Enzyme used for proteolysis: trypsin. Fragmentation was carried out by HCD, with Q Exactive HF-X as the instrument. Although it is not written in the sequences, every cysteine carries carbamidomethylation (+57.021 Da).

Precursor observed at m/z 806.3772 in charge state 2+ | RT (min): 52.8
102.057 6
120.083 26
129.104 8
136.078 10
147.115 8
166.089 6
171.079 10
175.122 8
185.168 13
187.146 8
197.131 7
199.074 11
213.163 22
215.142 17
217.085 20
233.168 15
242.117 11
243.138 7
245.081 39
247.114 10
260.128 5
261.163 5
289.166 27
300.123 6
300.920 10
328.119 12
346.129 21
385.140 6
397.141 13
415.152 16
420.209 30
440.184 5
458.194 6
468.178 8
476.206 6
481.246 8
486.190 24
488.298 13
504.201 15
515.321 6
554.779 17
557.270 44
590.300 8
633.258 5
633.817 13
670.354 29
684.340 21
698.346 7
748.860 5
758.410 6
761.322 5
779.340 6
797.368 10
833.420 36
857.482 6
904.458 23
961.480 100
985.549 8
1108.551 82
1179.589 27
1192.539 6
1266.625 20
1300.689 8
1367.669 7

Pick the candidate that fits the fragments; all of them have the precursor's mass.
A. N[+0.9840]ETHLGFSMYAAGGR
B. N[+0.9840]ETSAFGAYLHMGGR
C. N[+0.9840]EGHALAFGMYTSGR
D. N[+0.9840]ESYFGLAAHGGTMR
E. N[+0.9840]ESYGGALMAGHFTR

B fits best.

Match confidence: near certain
Peak assignments:
Imm-E: 102.057
Imm-F: 120.083
Imm-Y: 136.078
y1: 175.122
a2: 217.085
int. TSA-H2O: 242.117
b2: 245.081
int. TSA: 260.128
y3: 289.166
b3-H2O: 328.119
b3: 346.129
b4-H2O: 415.152
y4: 420.209
a5: 476.206
y9(2+): 481.246
b5-H2O: 486.190
b5: 504.201
y10(2+): 554.779
y5: 557.270
y11(2+): 590.300
b6-H2O: 633.258
y12(2+): 633.817
y6: 670.354
y13(2+): 684.340
y14(2+): 748.860
b8-H2O: 761.322
parent-H2O(2+): 797.368
y7: 833.420
y8: 904.458
y9: 961.480
y10: 1108.551
y11: 1179.589
b11: 1192.539
y12: 1266.625
y13: 1367.669